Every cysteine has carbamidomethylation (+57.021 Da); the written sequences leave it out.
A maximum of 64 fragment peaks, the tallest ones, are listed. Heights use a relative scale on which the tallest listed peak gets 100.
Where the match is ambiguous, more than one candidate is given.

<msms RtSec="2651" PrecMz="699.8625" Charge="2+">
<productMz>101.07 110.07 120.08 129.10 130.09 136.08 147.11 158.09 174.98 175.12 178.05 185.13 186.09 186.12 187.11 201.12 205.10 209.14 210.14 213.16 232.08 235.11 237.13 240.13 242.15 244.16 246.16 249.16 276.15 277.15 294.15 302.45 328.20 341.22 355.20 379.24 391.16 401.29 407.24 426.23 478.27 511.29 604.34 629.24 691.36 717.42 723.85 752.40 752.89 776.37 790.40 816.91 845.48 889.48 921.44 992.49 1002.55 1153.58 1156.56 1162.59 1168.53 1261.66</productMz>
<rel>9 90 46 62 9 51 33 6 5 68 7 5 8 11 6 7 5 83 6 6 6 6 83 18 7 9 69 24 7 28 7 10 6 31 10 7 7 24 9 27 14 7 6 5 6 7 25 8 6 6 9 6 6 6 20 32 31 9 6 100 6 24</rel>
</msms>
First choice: HVGIAMSGLTADAR, probability 99%
Mods: none | Formula: C58H99N19O19S | Precursor error: +1.4 ppm | Cleavages seen: 8 of 13 | Species: Nasonia vitripennis | Observed mass: 1397.710 Da | Order not shown by the fragments: S7-D12
Assigned peaks:
ion	m/z
y1	175.12
y2	246.16
y8	790.40
y9	921.44
y10	992.49
y12	1162.59
y13	1261.66
b2	237.13
b3	294.15
b4	407.24
b5	478.27
b12	1153.58
y1-NH3	158.09
b3-H2O	276.15
a2	209.14
a4	379.24
precursor-NH3^2+	691.36
internal-IA	185.13
internal-GIA	242.15
internal-VGIA	341.22
immonium H	110.07

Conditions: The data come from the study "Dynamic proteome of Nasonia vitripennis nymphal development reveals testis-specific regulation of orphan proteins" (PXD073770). This one is from Nasonia vitripennis. For digestion, trypsin was used. Instrument used: Q Exactive HF.